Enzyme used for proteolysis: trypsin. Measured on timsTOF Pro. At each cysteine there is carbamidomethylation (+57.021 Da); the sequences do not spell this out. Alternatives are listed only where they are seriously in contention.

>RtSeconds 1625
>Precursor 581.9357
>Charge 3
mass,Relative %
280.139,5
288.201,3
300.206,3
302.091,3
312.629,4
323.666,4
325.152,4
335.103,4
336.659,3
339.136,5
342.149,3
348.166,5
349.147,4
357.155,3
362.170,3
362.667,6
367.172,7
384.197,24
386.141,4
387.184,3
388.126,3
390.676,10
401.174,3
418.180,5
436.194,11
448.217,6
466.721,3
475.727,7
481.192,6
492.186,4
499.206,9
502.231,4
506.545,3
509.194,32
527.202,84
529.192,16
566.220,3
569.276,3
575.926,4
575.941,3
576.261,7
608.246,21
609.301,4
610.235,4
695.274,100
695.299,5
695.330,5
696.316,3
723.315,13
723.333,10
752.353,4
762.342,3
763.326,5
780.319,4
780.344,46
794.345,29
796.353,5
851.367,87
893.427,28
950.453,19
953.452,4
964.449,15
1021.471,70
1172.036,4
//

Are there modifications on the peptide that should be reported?
No modifications to list.

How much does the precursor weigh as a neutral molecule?
(m/z − 1.00728) × 3 = 1742.785 Da.

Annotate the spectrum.
y4 (448.217); y5 +C (608.246); y6 +S (695.274); y7 +V (794.345); y8 +G (851.367); y9 +L (964.449); y10 +G (1021.471); y12(2+) +PV (609.301); b3 +HAA (280.139); b4 +S (367.172); b5 +C (527.202); b6(2+) +P (312.629); b7(2+) +V (362.170); b8 +G (780.344); b8(2+) (390.676); b9 +L (893.427); b10 +G (950.453); b10(2+) (475.727); y6-H2O(2+) (339.136); y10-H2O(2+) (502.231); b5-H2O (509.194); b8-H2O (762.342); b10-H2O(2+) (466.721); a5 (499.206); a8 (752.353); p-H2O(3+) (575.926); p-NH3(3+) (576.261); internal SCS (335.103)

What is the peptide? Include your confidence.
HAASCPVGLGVSCSADR, 0.99

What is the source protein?
Fumarate hydratase class I (BKM63_05585, A0A1J7BUG3), residues 304 to 320 (other genes whose proteins hold it: 1).

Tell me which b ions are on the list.
b3, b4, b5, b6, b7, b8, b9 and b10.